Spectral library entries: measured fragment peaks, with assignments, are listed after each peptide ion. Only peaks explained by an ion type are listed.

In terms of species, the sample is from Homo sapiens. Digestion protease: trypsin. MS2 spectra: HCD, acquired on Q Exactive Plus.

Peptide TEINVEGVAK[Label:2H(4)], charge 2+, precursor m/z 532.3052
x=133.127; h=11; assignment=y1-H2O
x=151.138; h=9; assignment=y1
x=203.103; h=100; assignment=a2
x=222.175; h=16; assignment=y2
x=228.136; h=10; assignment=internal-GVA
x=231.098; h=92; assignment=b2
x=286.139; h=7; assignment=internal-VEG
x=326.172; h=10; assignment=b3-H2O
x=352.198; h=18; assignment=y7-NH3^2
x=378.265; h=18; assignment=y4
x=400.181; h=6; assignment=internal-NVEG
x=507.308; h=18; assignment=y5
x=606.378; h=19; assignment=y6
x=703.390; h=6; assignment=y7-NH3
x=720.417; h=40; assignment=y7
x=833.503; h=40; assignment=y8
Assignment confidence: 90%

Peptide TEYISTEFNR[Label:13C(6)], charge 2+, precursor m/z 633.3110
x=136.076; h=64; assignment=immonium Y
x=161.092; h=35; assignment=internal-ST-CO
x=171.077; h=7; assignment=internal-ST-H2O
x=181.139; h=7; assignment=y1
x=183.113; h=2; assignment=internal-IS-H2O
x=189.087; h=16; assignment=internal-ST
x=201.123; h=4; assignment=internal-IS
x=203.103; h=53; assignment=a2
x=231.098; h=76; assignment=b2
x=249.159; h=22; assignment=internal-YI-CO
x=277.156; h=5; assignment=internal-YI
x=295.184; h=3; assignment=y2
x=376.151; h=3; assignment=b3-H2O
x=394.160; h=22; assignment=b3
x=442.250; h=9; assignment=y3
x=571.293; h=6; assignment=y4
x=672.341; h=16; assignment=y5
x=741.366; h=10; assignment=y6-H2O
x=759.373; h=100; assignment=y6
x=872.458; h=43; assignment=y7
x=1017.520; h=11; assignment=y8-H2O
x=1035.521; h=56; assignment=y8
Assignment confidence: 99%

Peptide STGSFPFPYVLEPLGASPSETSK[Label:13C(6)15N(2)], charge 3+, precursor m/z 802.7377
x=189.087; h=14; assignment=b2
x=228.099; h=10; assignment=b3-H2O
x=268.167; h=14; assignment=internal-PLG
x=328.669; h=7; assignment=y6^2
x=343.209; h=11; assignment=y3
x=360.194; h=30; assignment=internal-PYV
x=462.203; h=10; assignment=b5-H2O
x=505.248; h=11; assignment=internal-PFPY
x=541.289; h=38; assignment=y11^2
x=602.319; h=15; assignment=internal-PYVLE
x=604.316; h=14; assignment=internal-PFPYV
x=638.323; h=7; assignment=y6-H2O
x=656.333; h=51; assignment=y6
x=702.888; h=6; assignment=y14-H2O^2
x=706.312; h=10; assignment=b7-H2O
x=717.399; h=9; assignment=internal-PFPYVL
x=724.325; h=13; assignment=b7
x=743.365; h=38; assignment=y7
x=814.408; h=16; assignment=y8
x=871.426; h=86; assignment=y9
x=984.492; h=40; assignment=y10
x=1063.546; h=7; assignment=y11-H2O
x=1065.525; h=10; assignment=b10-H2O
x=1081.565; h=100; assignment=y11
x=1083.534; h=27; assignment=b10
x=1210.611; h=14; assignment=y12
x=1323.694; h=8; assignment=y13
x=1325.651; h=7; assignment=b12
Assignment confidence: 99%

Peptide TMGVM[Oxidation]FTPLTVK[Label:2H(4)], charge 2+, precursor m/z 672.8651
x=151.138; h=32; assignment=y1
x=205.101; h=100; assignment=a2
x=233.096; h=50; assignment=b2
x=250.207; h=15; assignment=y2
x=290.117; h=75; assignment=b3
x=294.183; h=9; assignment=internal-TPL-H2O
x=304.133; h=22; assignment=internal-GVM[Oxidation]
x=312.194; h=11; assignment=internal-TPL
x=351.254; h=18; assignment=y3
x=361.191; h=20; assignment=a4
x=371.174; h=9; assignment=b4-H2O
x=389.185; h=9; assignment=b4
x=396.161; h=8; assignment=internal-M[Oxidation]FT
x=446.776; h=21; assignment=y8-CH4SO^2
x=478.776; h=14; assignment=y8^2
x=561.391; h=82; assignment=y5
x=662.446; h=32; assignment=y6
x=809.513; h=58; assignment=y7
x=892.545; h=32; assignment=y8-CH4SO
x=956.543; h=48; assignment=y8
x=1048.637; h=32; assignment=y10-CH4SO
x=1112.639; h=34; assignment=y10
Assignment confidence: 99%

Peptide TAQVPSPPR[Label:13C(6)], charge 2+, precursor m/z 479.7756
x=101.071; h=49; assignment=immonium Q
x=145.097; h=14; assignment=a2
x=173.092; h=15; assignment=b2
x=181.140; h=3; assignment=y1
x=280.169; h=7; assignment=y5^2
x=283.142; h=2; assignment=b3-H2O
x=301.151; h=31; assignment=b3
x=358.220; h=6; assignment=y3-NH3
x=375.245; h=7; assignment=y3
x=384.729; h=2; assignment=y7-H2O^2
x=400.220; h=4; assignment=b4
x=462.277; h=2; assignment=y4
x=541.319; h=5; assignment=y5-H2O
x=542.298; h=2; assignment=y5-NH3
x=559.330; h=100; assignment=y5
x=658.400; h=14; assignment=y6
x=769.434; h=4; assignment=y7-NH3
x=786.459; h=9; assignment=y7
Assignment confidence: 99%